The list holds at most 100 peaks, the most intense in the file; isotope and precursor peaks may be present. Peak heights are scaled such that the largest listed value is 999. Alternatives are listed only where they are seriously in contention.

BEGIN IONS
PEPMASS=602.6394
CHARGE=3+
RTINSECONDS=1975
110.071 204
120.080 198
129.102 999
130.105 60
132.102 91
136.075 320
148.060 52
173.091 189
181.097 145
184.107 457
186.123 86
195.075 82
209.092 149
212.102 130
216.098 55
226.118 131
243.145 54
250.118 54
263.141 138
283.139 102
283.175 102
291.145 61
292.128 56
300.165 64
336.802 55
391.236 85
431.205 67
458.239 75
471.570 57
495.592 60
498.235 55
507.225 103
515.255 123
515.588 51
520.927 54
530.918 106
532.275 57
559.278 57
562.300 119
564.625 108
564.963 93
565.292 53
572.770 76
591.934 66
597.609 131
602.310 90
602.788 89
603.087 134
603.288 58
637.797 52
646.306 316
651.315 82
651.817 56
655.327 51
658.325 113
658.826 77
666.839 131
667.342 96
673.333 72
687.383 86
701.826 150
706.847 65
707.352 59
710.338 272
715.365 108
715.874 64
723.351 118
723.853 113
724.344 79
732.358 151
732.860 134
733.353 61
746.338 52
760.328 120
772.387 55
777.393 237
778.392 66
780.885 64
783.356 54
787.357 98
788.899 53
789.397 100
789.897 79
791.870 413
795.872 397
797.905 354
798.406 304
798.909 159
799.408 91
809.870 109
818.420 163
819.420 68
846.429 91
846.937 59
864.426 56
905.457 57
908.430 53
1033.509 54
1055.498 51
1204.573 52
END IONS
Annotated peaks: 132.10 = y1, 263.14 = y2, 391.24 = y3, 562.30 = y5, 777.39 = y7, 908.43 = y8, 1055.50 = y9, 797.91 = y14++, 532.28 = y14+++, 846.43 = y15++, 564.63 = y15+++, 212.10 = b2, 651.32 = b12++, 772.39 = b14++, 673.33 = y6-NH3, 788.90 = y14-H2O++, 789.40 = y14-NH3++, 195.08 = b2-NH3, 291.15 = b3-H2O, 292.13 = b3-NH3, 184.11 = a2, 283.18 = PGK internal, 300.17 = GNK internal, 431.21 = GNKM internal, 687.38 = PGKKEF internal, 120.08 = imm(F), 564.96 = y15+++ iso1, 565.29 = y15+++ iso2, 651.82 = b12++ iso1, 778.39 = y7 iso1, 789.90 = y14-NH3++ iso1, 798.41 = y14++ iso1, 798.91 = y14++ iso2, 799.41 = y14++ iso3, 846.94 = y15++ iso1
Peptide: NPPGKKEFMSQGNKML [99%]
Mods: none
Calculated mass: 1804.8964 Da
Precursor error: -0.0 ppm
Share of listed intensity explained: 33%
Protein: Complement C1r subcomponent (C1R, P00736)
Precursor neutral mass: 1804.896 Da

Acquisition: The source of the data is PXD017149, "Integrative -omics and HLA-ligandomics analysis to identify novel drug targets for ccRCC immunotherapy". Taxonomy: Homo sapiens. Conditions of this sample: material: tumor tissue; clinical group: clear cell renal cell carcinoma; extract: HLA class II peptides (Tü39 and L243 immunoprecipitation). There was no protease digestion in this experiment. Run on LTQ Orbitrap, fragmented with HCD.